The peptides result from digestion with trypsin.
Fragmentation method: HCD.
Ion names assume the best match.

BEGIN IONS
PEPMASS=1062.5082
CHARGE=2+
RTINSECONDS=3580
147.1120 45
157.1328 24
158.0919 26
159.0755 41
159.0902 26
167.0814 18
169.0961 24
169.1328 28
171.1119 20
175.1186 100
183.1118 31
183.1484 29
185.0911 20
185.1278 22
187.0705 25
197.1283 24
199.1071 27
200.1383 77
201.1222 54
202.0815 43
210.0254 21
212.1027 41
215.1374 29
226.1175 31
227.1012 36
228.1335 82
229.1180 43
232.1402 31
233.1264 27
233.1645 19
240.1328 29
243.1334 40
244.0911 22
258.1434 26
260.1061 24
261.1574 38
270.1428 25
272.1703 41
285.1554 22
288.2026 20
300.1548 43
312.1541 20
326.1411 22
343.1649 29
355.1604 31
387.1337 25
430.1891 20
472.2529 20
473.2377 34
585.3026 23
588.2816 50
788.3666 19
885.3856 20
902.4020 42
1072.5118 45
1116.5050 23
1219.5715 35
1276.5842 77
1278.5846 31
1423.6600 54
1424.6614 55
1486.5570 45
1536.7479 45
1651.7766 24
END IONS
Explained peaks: none
First choice: no reliable match
Neutral mass: 2123.002 Da